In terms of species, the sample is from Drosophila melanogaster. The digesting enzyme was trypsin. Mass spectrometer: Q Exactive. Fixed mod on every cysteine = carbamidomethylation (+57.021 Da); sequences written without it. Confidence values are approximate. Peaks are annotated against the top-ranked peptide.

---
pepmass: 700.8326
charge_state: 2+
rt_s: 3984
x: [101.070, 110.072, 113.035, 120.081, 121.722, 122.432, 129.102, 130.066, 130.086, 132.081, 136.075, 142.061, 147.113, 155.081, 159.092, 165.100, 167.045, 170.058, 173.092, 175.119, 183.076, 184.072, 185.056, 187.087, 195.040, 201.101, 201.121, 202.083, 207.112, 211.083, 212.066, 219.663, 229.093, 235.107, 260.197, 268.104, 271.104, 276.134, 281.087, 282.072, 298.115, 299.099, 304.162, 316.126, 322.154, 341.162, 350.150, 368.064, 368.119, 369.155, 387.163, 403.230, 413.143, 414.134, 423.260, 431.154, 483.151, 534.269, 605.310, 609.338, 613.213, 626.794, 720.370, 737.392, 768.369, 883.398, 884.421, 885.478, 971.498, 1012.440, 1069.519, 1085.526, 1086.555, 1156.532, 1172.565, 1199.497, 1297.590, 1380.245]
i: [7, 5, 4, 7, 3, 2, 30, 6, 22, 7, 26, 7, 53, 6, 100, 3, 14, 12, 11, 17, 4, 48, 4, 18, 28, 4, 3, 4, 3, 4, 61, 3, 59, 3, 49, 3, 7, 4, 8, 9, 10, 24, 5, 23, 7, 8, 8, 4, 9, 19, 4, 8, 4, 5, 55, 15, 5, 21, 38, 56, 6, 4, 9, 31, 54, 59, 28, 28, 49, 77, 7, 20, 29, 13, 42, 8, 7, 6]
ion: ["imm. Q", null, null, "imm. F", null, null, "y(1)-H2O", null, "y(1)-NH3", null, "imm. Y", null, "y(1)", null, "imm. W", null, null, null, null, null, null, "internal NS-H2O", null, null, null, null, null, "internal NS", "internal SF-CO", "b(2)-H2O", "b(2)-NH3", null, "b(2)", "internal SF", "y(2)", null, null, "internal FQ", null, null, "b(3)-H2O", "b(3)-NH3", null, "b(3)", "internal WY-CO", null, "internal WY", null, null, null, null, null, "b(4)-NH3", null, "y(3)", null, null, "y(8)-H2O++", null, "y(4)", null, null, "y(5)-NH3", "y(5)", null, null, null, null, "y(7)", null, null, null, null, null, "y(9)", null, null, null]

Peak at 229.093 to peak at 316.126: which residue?
Observed difference: 87.033. Matching residue: serine (S). Residue mass: 87.032.

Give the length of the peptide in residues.
The peptide is 11 residues long.

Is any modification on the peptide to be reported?
Nope.

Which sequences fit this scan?
NNSNSFQWYLK (high)
Probably co-isolated: EAWEDYAMVER (2+, m/z 699.80): y(1) 175.119, y(2) 304.162, b(3) 387.163, y(3) 403.230, y(5) 605.310, y(6) 768.369, y(7) 883.398, y(8) 1012.440